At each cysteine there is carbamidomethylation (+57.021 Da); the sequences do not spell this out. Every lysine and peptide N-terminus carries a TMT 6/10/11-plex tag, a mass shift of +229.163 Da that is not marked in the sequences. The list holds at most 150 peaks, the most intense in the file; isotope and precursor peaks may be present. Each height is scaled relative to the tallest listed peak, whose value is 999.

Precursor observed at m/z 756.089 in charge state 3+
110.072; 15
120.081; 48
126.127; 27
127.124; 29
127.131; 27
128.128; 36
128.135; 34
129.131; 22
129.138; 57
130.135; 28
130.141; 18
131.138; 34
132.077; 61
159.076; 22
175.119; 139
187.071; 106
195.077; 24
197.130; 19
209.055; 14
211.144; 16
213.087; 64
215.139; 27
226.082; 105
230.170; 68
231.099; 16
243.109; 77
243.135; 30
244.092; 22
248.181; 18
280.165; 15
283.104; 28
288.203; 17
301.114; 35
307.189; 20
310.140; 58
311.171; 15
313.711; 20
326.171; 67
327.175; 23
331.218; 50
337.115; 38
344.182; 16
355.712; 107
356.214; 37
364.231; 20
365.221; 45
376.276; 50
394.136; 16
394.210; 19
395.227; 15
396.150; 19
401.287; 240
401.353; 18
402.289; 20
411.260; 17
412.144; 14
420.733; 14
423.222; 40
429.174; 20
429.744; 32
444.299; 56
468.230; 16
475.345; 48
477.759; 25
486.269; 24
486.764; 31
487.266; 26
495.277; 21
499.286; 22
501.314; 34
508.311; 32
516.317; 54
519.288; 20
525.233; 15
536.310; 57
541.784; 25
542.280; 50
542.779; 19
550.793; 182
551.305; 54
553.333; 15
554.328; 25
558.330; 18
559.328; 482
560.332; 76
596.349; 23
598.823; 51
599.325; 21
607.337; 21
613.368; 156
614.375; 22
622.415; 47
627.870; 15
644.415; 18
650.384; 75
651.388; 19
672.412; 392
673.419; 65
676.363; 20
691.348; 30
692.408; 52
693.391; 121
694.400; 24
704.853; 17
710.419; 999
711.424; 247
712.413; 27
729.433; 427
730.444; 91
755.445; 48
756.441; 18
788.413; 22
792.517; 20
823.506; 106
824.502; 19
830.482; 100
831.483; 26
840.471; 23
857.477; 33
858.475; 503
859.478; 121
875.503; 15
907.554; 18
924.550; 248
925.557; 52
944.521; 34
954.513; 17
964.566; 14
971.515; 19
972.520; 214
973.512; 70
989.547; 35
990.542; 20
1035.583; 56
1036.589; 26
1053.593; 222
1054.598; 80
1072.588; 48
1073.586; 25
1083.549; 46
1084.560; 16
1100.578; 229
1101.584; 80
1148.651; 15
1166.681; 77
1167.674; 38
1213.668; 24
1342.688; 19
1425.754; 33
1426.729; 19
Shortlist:
* TLDLGENQLETLPPDLLR, firm
Modifications: only the fixed ones
Chemical formula: C97[13C]4H169N24[15N]O33
Theoretical neutral mass: 2265.2419 Da
Bonds covered: 17 of 17
Protein's organism: Homo sapiens
Observed mass: 2265.245 Da
Stretches of unproven order: none
Labelled peaks: 126.127 reporter; 127.124 reporter; 127.131 reporter; 128.128 reporter; 128.135 reporter; 129.131 reporter; 129.138 reporter; 130.135 reporter; 130.141 reporter; 131.138 reporter; 159.076 int. GE-CO; 175.119 y1; 187.071 int. GE; 197.130 int. TL-H2O; 211.144 int. LP; 213.087 int. PD; 215.139 int. TL; 226.082 int. EN-H2O; 230.170 cleaved tag; 231.099 int. ET; 243.109 int. NQ; 243.135 int. LE; 244.092 int. EN; 283.104 int. GEN-H2O; 288.203 y2; 301.114 int. GEN; 307.189 y5(2+); 310.140 int. PPD; 326.171 int. PDL; 327.175 int. PDL 13C; 331.218 b1; 344.182 int. LET; 355.712 y6(2+); 356.214 y6(2+) 13C; 401.287 y3; 402.289 y3 13C; 423.222 int. LPPD; 429.174 int. GENQ; 444.299 b2; 499.286 y4-NH3; 516.317 y4; 536.310 int. PPDLL; 559.328 b3; 560.332 b3 13C; 613.368 y5; 614.375 y5 13C; 644.415 a4; 672.412 b4; 673.419 b4 13C; 692.408 y6-H2O; 693.391 y6-NH3; 694.400 y6-NH3 13C; 710.419 y6; 711.424 y6 13C; 729.433 b5; 823.506 y7; 824.502 y7 13C; 830.482 a6; 831.483 a6 13C; 840.471 b6-H2O; 858.475 b6; 859.478 b6 13C; 924.550 y8; 925.557 y8 13C; 944.521 a7; 954.513 b7-H2O; 972.520 b7; 1035.583 y9-H2O; 1036.589 y9-H2O 13C; 1053.593 y9; 1054.598 y9 13C; 1072.588 a8; 1073.586 a8 13C; 1083.549 b8-NH3; 1084.560 b8-NH3 13C; 1100.578 b8; 1101.584 b8 13C; 1166.681 y10; 1167.674 y10 13C; 1213.668 b9; 1425.754 b11-H2O; 1426.729 b11-NH3

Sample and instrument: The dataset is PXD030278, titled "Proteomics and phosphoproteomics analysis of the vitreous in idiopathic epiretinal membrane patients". Source species: Homo sapiens. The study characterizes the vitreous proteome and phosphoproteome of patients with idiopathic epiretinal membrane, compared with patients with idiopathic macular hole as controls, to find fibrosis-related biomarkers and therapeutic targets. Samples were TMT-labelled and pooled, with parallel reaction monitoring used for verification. Conditions of this sample: material: vitreous humor. Protein digestion was performed with trypsin. These are HCD spectra acquired on Orbitrap Exploris 480.